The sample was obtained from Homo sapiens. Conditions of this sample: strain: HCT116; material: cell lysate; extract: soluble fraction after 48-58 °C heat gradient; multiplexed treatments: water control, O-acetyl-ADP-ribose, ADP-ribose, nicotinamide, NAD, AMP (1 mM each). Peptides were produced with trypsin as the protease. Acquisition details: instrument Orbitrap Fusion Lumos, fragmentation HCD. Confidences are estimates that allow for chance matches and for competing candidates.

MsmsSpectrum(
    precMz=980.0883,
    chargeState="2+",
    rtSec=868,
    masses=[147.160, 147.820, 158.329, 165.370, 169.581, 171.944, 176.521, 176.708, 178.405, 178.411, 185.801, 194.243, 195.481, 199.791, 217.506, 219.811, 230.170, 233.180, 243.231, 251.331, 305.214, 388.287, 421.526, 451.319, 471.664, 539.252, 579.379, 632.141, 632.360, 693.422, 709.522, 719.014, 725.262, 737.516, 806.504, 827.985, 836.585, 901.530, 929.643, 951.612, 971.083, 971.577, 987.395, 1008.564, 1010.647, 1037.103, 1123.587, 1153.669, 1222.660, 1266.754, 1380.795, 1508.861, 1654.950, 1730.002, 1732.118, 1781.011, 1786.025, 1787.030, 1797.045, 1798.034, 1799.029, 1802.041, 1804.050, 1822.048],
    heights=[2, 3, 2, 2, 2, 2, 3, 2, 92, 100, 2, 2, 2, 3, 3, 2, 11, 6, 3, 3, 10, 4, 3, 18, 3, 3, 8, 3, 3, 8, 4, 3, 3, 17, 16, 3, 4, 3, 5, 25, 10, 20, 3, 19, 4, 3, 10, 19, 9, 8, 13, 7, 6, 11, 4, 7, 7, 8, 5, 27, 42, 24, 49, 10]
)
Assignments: [(451.319, "y1"), (579.379, "y2"), (693.422, "y3"), (806.504, "y4"), (1008.564, "y6"), (1123.587, "y7"), (1222.660, "y8"), (737.516, "b1"), (836.585, "b2"), (951.612, "b3"), (1153.669, "b5"), (1266.754, "b6"), (1380.795, "b7"), (1508.861, "b8"), (709.522, "a1"), (971.083, "parent-18(2+)"), (971.577, "parent-17(2+)"), (305.214, "tag ion")]
Candidates: {"[+304.2071]-K[+304.2071]VDSDLNQK[+304.2071]": "confident, 99%"}
PTMs: a TMTpro tag on the N-terminus, a TMTpro tag on K1 and a TMTpro tag on K9; Formula: C67[13C]21H150N16[15N]6O26; Calculated monoisotopic mass: 1958.1618 Da; Precursor error: +0.1 ppm; Cleavages seen: 7 of 8; Taxon: Homo sapiens; Observed mass: 1958.162 Da; Stretches of unproven order: S4-D5